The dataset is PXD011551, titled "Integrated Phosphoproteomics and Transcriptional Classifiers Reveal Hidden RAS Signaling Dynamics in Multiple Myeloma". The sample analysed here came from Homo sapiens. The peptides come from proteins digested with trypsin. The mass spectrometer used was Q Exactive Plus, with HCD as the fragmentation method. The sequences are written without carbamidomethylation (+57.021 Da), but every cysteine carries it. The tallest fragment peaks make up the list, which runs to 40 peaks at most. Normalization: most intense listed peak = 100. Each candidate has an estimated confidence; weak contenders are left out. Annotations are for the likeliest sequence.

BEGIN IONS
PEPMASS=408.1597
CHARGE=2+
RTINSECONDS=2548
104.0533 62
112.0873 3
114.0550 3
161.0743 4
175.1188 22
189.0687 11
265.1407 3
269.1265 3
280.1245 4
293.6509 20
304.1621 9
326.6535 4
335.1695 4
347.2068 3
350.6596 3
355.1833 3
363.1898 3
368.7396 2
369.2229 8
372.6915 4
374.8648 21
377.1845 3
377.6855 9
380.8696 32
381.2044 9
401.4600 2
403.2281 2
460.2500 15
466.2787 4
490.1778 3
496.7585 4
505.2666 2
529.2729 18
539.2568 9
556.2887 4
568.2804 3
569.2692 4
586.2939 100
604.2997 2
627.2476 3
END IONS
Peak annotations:
175.1188	y1
304.1621	y2
403.2281	y3
460.2500	y4
627.2476	y5
189.0687	b2
529.2729	y5-H3PO4
265.1407	y5-H3PO4 2+
586.2939	y6-H3PO4
293.6509	y6-H3PO4 2+
161.0743	a2
104.0533	Imm-M
112.0873	Imm-R-NH3
Candidate: MGS[+79.9663]GVER
Conf.: 99%
PTMs: phosphorylation on S3
Elemental formula: C28H51N10O14PS
Mass error: +0.5 ppm
Intensity explained: 64%
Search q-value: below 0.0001
Protein: Heterogeneous nuclear ribonucleoprotein M (HNRNPM, P52272)
Position in protein: 511-517
Species: Homo sapiens
Observed mass: 814.305 Da